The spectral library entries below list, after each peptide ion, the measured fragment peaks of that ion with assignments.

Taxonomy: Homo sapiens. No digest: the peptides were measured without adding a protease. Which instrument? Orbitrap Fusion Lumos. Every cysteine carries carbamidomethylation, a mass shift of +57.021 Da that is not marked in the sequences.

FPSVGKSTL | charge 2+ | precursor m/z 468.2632
104.070 6
110.071 16
120.081 25 immonium F
122.081 10
129.102 59
132.102 5 y1
136.076 33
147.113 4
169.096 3
171.615 3
178.112 3
185.091 6
186.123 9
199.180 9
200.139 4
217.133 10 a2
226.155 6
235.144 5
240.133 3
245.128 9 b2
247.110 9
249.159 4
305.101 5
320.176 3
333.098 3
351.107 41
372.222 4 SVGK internal
376.111 3
379.101 10
397.112 58
404.105 5
409.207 6
415.125 5
417.367 3
450.294 3
452.259 5
460.940 3
463.595 6
499.037 4
500.310 4
502.428 6
505.298 15 y5
514.726 5
515.302 4
518.305 4
544.745 4
550.315 4
563.486 5
569.323 6
586.680 4
589.338 4
603.341 6
604.366 12 y6
610.857 5
622.322 4
624.357 6
630.340 5
675.379 7 a7
691.396 31 y7
703.378 5 b7
709.351 14
743.829 5
788.449 100 y8
935.518 20 precursor
Est. probability: 0.99

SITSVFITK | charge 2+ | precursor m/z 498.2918
120.081 4 immonium F
122.081 2
128.107 2
130.086 2 y1-17
136.075 1
147.112 1 y1
161.092 2 TS-28 internal
171.149 2
173.128 70 a2
189.086 1 TS internal
199.144 1
201.123 16 b2
207.133 1
215.138 1 IT internal
233.165 1
248.160 6 y2
257.196 6
270.144 1 TSV-18 internal
288.155 3 TSV internal
302.171 2 b3
311.961 1
334.175 2 SVF internal
347.204 1
361.244 5 y3
362.203 1 FIT internal
366.212 1
369.105 1
391.740 1
398.232 2 y7^2
399.792 1
407.228 2
418.218 1
419.775 1
434.115 1
435.224 7 TSVF internal
449.328 2
508.311 7 y4
520.312 2
530.295 3
544.907 2
548.304 2
557.415 2
572.416 2
574.706 2
582.700 2
595.094 2
596.176 2
607.383 5 y5
640.266 2
643.514 1
644.745 1
685.497 2
694.412 17 y6
695.585 2
733.423 2
777.455 3 y7-18
795.460 100 y7
798.578 6
805.435 2
977.567 10
Est. probability: 0.99

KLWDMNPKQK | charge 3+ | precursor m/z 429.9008
104.053 8 immonium M
104.071 7
122.081 8
129.102 100 y1-18
130.086 11 y1-17
136.076 45
141.102 6
147.113 15 y1
159.091 10 immonium W
178.151 5
183.149 11
197.164 6
211.144 7
216.134 7
226.155 32
235.144 15
247.143 6
249.158 4
257.159 5 y2-18
258.143 6 y2-17
263.139 11
272.175 5
275.172 8 y2
285.086 5
299.138 14
302.112 4
347.228 9
354.213 5 PKQ internal
389.217 4
391.233 5
403.265 6 y3
415.196 5 LWD internal
424.222 5 precursor-17^3
449.754 7
467.281 21
500.318 50 y4
502.303 4
509.273 6
510.290 27
523.305 4
526.262 9 b4-17
537.271 8
543.292 22 b4
552.316 10
580.301 6 y9^2
589.334 7
597.335 10 y5-17
614.362 7 y5
638.385 7
674.332 4 b5
717.428 6
735.439 78
745.401 8 y6
746.407 27
843.396 5 y7-17
860.427 34 y7
898.502 25
1017.608 11
1029.480 15 y8-17
1046.505 27 y8
1061.565 14
1107.586 11
1160.632 18
1271.701 62
Est. probability: 0.99

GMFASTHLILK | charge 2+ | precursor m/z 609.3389
113.071 10
120.081 29 immonium F
129.102 8 y1-18
130.086 3 y1-17
147.113 9 y1
161.074 14 a2
166.086 4
173.128 3
187.143 3
189.069 11 b2
191.118 3 FA-28 internal
219.112 3 FA internal
243.133 4
260.196 8 y2
277.117 12
291.115 5
336.137 16 b3
373.280 3 y3
407.173 3 b4
431.131 6
439.230 3 STHL internal
449.142 6
459.127 6
473.143 8
477.137 11
486.364 3 y4
491.155 7
495.148 6
502.142 5
510.265 3
519.149 14
526.767 4
527.154 4
531.101 5
537.161 6
545.165 3
552.313 4
576.806 5
577.307 8
623.351 3
623.423 9 y5
665.400 3
724.471 11 y6
732.312 4 b7
736.434 3
770.419 5
791.382 5
794.438 7
811.502 49 y7
845.393 13 b8
882.540 62 y8
894.483 9
922.481 15
958.480 16 b9
1011.585 11
1024.525 5
1029.606 100 y9
1033.510 5
1051.523 14
1071.567 11 b10
1134.632 9
1160.643 5 y10
1216.601 42
1217.671 56 precursor
Est. probability: 0.99

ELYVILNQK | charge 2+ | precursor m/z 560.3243
104.070 2
122.081 6
129.103 8 y1-18
136.076 44 immonium Y
147.112 3 y1
157.133 5
185.127 3
185.164 10 VI-28 internal
197.128 8
213.159 6 VI internal
215.139 47 a2
225.122 6 b2-18
235.143 13 YV-28 internal
243.108 3 NQ internal
243.133 25 b2
258.144 5 y2-17
263.138 7 YV internal
275.170 6 y2
356.191 3 LNQ internal
360.190 5
372.185 4 y3-17
376.223 3 LYV internal
388.186 21 b3-18
389.213 27 y3
406.196 11 b3
439.260 4 y7^2
459.259 11
460.131 3
461.144 4
485.269 5 y4-17
487.254 14 b4-18
488.124 3
489.138 3
502.298 52 y4
505.267 4 b4
506.135 4
507.148 5
542.546 3
548.308 2
549.630 3
556.307 7
563.534 3
571.427 3
585.759 2
598.355 4 y5-17
600.338 4 b5-18
615.381 100 y5
630.933 3
656.524 3
686.061 3
688.875 3
697.423 3 y6-17
704.709 3
704.839 3
714.450 66 y6
730.510 5
769.224 3
792.633 3
797.001 3
877.512 88 y7
906.461 12
934.437 5
992.747 3
1019.534 6
Est. probability: 0.99